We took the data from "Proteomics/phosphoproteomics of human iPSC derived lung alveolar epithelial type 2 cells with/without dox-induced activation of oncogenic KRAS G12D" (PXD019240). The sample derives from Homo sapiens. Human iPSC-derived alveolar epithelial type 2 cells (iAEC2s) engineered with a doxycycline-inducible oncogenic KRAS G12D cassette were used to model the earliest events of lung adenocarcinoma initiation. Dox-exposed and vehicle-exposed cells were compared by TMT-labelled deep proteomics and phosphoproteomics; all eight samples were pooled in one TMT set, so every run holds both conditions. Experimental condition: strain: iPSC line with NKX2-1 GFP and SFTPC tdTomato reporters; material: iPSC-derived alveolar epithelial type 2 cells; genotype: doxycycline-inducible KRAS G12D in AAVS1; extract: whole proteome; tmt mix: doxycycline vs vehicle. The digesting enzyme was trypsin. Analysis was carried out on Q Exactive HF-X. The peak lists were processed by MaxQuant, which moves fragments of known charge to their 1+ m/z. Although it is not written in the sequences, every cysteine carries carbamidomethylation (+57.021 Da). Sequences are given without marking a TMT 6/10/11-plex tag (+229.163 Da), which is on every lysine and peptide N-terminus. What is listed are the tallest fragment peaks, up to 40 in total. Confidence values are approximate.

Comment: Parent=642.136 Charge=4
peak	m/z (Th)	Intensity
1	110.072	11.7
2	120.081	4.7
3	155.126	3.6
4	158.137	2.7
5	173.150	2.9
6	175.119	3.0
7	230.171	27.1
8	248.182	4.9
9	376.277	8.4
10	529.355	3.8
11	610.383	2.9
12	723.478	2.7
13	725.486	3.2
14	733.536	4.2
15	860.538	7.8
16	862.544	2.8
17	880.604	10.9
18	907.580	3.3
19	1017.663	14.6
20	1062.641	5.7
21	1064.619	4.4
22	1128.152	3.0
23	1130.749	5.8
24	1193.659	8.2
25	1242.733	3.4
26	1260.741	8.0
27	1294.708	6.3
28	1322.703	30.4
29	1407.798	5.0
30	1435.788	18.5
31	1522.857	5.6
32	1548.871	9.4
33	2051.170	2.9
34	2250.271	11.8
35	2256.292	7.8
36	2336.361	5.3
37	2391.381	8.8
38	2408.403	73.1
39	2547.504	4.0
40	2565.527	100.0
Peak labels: immonium H at 110.072, immonium F at 120.081, intact tag at 230.171, y1 at 376.277, y2 at 733.536, y3 at 880.604, y4 at 1017.663, b5 at 1064.619, y5 at 1130.749, b6 at 1193.659, a7 at 1294.708, b7 at 1322.703, a8 at 1407.798, b8 at 1435.788, b9 at 1548.871, prec at 2565.527
What it could be: {"QKGYEEEIIHFKK": 0.99}
Modified residues: only the fixed ones; Formula: C108[13C]16H197N23[15N]4O30; Calculated mass: 2564.5138 Da; Share of listed intensity explained: 60%; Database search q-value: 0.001; Observed mass: 2564.515 Da